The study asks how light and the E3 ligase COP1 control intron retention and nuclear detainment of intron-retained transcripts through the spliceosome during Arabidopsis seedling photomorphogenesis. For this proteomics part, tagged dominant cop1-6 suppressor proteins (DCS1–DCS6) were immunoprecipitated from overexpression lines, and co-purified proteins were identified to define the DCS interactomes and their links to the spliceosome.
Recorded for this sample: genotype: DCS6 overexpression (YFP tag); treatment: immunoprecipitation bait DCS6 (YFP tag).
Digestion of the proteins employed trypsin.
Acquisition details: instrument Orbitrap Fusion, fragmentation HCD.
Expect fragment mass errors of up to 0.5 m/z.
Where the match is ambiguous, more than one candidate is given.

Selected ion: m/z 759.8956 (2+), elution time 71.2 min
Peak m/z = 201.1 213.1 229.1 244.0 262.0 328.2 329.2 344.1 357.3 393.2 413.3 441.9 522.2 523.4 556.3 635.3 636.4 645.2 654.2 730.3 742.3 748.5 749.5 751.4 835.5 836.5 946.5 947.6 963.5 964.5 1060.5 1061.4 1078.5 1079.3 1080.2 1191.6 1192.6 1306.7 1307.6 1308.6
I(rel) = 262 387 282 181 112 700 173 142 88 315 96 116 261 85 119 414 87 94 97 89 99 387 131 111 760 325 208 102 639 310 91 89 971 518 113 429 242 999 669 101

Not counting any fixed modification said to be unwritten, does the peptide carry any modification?
No modifications to list.

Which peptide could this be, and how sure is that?
  VLDLDQSLLESMR | 0.99

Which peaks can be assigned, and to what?
1306.7 = y11 | 1078.5 = y9 | 835.5 = y7 | 328.2 = b3 | 1307.6 = y11 iso1 | 963.5 = y8 | 1079.3 = y9 iso1 | 1191.6 = y10 | 635.3 = y5 | 213.1 = b2 | 748.5 = y6 | 836.5 = y7 iso1 | 393.2 = y3 | 964.5 = y8 iso1 | 522.2 = y4 | 1192.6 = y10 iso1 | 946.5 = y8-NH3 | 749.5 = y6 iso1 | 556.3 = b5 | 947.6 = y8-NH3 iso1 | 654.2 = y11++ | 413.3 = a4 | 1060.5 = y9-H2O | 730.3 = y6-H2O | 636.4 = y5 iso1

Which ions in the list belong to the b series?
b2, b3 and b5.

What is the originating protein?
26S proteasome non-ATPase regulatory subunit 6 homolog (RPN7, Q93Y35), residues 60 to 72.